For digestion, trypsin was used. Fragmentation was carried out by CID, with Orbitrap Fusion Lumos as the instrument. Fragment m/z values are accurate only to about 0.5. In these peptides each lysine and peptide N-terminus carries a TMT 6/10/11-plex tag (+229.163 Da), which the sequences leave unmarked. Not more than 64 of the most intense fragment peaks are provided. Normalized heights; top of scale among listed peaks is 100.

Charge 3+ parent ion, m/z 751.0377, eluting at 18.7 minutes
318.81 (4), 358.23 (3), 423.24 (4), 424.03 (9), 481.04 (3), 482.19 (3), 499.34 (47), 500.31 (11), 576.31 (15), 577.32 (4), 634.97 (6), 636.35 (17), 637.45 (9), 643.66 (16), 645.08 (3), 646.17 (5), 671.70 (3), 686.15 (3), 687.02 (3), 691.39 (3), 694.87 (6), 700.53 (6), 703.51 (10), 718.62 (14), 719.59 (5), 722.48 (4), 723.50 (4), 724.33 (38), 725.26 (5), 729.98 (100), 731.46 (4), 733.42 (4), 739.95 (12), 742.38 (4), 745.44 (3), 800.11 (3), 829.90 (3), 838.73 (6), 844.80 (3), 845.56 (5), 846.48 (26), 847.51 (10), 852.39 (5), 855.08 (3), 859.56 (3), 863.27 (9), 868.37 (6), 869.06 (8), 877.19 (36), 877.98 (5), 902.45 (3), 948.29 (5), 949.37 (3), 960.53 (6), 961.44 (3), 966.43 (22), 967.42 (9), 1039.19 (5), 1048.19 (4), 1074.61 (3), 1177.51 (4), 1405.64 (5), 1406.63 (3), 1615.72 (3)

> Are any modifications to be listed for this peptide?
Yes, it carries dioxidation on W2 and oxidation on M3.

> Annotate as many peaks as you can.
[(499.34, "y4"), (636.35, "y5 +H"), (318.81, "y5++"), (846.48, "y7 +PI"), (424.03, "y7++"), (960.53, "y8 +N"), (1074.61, "y9 +N"), (643.66, "y11++ +PN"), (700.53, "y12++ +N"), (358.23, "b1 +Q"), (576.31, "b2 +W(diox)"), (852.39, "b4 +M(ox)E"), (966.43, "b5 +N"), (1177.51, "b7 +PN"), (1405.64, "b9 +NN"), (703.51, "b9++"), (1615.72, "b11 +PI"), (877.19, "b12++ +H"), (1039.19, "b15++ +PNL"), (731.46, "y6-H2O"), (500.31, "y4 iso1"), (577.32, "b2 iso1"), (637.45, "y5 iso1"), (847.51, "y7 iso1"), (961.44, "y8 iso1"), (967.42, "b5 iso1"), (1406.63, "b9 iso1")]

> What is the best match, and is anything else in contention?
QW(diox)M(ox)ENPNNNPIHPNLR (high, 90%)

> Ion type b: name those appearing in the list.
b1, b2, b4, b5, b7, b9, b11, b12 and b15.

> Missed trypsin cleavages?
None present.

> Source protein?
Aminopeptidase N (ANPEP, P15144), residues 778 to 793.

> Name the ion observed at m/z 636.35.
m/z 636.35 is assigned as y5, that is, the last 5 residues (HPNLR), charge 1+.